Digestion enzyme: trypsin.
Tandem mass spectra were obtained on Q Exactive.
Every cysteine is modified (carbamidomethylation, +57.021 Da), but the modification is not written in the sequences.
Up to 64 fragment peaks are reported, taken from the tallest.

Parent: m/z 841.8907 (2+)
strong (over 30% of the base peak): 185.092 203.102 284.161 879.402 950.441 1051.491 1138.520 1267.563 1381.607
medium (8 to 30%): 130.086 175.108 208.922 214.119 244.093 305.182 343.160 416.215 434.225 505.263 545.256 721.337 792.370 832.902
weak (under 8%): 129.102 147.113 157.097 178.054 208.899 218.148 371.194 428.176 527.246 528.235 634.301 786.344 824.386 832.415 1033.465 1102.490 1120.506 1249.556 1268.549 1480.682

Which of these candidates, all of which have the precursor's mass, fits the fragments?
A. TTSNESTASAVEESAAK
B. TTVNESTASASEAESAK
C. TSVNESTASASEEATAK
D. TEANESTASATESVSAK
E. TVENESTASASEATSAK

Which one? B, TTVNESTASASEAESAK.

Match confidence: almost certain
Interpreted peaks: 1138.520 [y12]; 879.402 [y9]; 950.441 [y10]; 1051.491 [y11]; 1381.607 [y14]; 284.161 [b3-H2O]; 203.102 [b2]; 185.092 [b2-H2O]; 1267.563 [y13]; 721.337 [y7]; 792.370 [y8]; 244.093 [internal NE]; 305.182 [y3]; 214.119 [internal VN]; 505.263 [y5]; 416.215 [b4]; 175.108 [a2]; 343.160 [internal VNE]; 545.256 [b5]; 434.225 [y4]; 130.086 [y1-NH3]; 1120.506 [y12-H2O]; 218.148 [y2]; 1249.556 [b13]; 1480.682 [y15]; 634.301 [y6]; 147.113 [y1]; 528.235 [b5-NH3]; 527.246 [b5-H2O]; 129.102 [y1-H2O]